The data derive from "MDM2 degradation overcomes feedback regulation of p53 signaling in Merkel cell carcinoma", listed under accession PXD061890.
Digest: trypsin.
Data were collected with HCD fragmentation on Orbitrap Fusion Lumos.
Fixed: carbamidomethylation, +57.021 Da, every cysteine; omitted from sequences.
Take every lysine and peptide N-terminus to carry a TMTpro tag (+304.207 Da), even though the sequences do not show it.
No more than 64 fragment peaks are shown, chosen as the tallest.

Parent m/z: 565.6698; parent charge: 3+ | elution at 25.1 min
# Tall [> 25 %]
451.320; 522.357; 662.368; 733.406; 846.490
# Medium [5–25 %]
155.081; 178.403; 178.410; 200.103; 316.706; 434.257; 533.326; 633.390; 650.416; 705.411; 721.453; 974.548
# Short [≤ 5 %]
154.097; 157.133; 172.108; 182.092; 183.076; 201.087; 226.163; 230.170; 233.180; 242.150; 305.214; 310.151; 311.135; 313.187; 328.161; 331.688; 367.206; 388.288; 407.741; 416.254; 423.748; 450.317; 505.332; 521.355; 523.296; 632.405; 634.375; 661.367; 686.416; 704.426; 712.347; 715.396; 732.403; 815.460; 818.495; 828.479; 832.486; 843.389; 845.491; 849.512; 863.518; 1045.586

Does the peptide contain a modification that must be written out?
No, there is none to report.

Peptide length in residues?
The peptide has 10 residues.

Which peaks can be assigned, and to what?
ion	m/z
y1	451.32
y1++	226.16
y2	522.36
y3	650.42
y4	721.45
y5	849.51
b1	434.26
b2	533.33
b3	662.37
b4	733.41
b5	846.49
b6	974.55
b7	1045.59
y3-H2O	632.41
y3-NH3	633.39
y4-NH3	704.43
y5-NH3	832.49
b4-H2O	715.40
b5-H2O	828.48
a2	505.33
a3	634.38
a4	705.41
a5	818.50
int(QA-CO)	172.11
int(EA-H2O)	183.08
int(QA)	200.10
int(EA)	201.09
int(IQ)	242.15
int(AIQ)	313.19
int(QAQ)	328.16
cleaved tag	305.21

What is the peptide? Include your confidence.
EVEAIQAQAK (99%)

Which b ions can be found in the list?
b1, b2, b3, b4, b5, b6 and b7.